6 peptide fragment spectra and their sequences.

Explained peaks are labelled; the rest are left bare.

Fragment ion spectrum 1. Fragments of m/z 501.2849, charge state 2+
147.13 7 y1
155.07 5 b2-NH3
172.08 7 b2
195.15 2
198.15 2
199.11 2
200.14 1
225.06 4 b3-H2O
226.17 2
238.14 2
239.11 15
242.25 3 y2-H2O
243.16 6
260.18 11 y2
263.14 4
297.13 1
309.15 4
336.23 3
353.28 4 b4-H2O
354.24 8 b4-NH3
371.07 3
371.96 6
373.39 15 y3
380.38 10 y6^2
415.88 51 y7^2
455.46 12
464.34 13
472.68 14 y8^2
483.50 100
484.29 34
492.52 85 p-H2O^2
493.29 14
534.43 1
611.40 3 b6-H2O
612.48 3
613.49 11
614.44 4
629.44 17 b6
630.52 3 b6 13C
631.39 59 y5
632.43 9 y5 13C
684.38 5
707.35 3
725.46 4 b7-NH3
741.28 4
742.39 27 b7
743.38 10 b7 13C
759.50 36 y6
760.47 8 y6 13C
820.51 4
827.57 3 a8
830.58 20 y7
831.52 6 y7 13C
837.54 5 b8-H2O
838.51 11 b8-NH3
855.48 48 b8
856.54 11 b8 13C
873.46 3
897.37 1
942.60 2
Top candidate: GNAKEELLK, probability 99%

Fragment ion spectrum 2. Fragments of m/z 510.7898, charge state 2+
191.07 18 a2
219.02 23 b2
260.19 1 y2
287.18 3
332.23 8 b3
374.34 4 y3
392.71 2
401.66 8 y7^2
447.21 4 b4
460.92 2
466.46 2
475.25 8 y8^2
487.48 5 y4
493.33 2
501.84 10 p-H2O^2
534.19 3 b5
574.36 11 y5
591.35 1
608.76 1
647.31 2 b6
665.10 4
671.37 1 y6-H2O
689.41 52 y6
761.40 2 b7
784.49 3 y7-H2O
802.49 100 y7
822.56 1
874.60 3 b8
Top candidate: AFLDSLNIK, probability 99%

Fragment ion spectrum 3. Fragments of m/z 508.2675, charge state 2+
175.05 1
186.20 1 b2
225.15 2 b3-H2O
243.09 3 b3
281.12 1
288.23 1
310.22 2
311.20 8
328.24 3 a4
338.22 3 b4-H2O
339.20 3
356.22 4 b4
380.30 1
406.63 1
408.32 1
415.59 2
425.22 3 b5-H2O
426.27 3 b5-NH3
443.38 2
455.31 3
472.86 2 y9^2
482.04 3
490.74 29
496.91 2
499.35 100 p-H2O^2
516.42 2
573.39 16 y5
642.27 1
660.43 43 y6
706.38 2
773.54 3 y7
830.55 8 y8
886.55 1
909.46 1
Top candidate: ANGLSGNNIR, probability 99%

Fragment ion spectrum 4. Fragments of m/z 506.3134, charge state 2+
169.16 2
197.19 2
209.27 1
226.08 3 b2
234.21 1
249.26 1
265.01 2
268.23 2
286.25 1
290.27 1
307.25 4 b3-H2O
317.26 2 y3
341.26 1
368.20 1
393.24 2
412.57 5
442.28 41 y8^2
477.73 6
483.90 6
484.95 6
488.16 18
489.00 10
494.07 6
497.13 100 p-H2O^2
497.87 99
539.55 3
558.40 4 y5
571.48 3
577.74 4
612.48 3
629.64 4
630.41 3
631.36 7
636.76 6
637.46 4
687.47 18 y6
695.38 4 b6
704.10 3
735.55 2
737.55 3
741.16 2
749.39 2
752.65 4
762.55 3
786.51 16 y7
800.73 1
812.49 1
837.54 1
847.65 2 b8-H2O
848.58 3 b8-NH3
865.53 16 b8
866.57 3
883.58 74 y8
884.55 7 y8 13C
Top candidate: KPVEQLGIK, probability 99%

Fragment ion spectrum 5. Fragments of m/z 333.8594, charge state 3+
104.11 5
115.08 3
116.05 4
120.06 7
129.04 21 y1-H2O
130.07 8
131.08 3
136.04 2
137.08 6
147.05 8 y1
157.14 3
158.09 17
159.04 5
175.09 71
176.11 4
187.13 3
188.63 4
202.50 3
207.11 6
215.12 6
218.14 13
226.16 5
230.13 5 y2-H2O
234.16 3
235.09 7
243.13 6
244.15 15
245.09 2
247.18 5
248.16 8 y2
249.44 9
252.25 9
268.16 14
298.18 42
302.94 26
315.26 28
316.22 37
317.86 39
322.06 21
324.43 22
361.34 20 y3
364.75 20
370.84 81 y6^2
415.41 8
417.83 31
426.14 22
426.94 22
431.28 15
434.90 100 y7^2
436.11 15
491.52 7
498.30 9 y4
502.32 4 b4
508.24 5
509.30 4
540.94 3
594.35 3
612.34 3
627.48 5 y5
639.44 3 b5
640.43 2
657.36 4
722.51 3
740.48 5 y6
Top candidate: MKLEHITK, probability 99%

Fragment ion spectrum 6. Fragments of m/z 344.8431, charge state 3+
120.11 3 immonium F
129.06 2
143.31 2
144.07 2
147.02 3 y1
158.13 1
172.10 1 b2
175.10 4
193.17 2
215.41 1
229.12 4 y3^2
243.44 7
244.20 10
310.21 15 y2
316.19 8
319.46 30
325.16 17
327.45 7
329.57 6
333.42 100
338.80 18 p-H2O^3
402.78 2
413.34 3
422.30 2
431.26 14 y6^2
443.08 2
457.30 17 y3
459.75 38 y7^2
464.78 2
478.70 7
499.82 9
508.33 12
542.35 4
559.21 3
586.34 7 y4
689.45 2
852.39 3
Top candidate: NGFKEFYK, probability 99%

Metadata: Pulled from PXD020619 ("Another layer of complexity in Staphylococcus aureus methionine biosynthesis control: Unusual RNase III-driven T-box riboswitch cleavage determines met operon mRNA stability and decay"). The biological source of the sample is Staphylococcus aureus subsp. aureus str. Newman. Recorded for this sample: strain: Newman; material: cells; medium: chemically defined medium without methionine; treatment: methionine addition after methionine deprivation; dose: 10 mM methionine. The proteins were cleaved with trypsin. Expect fragment mass errors of up to 0.5 m/z.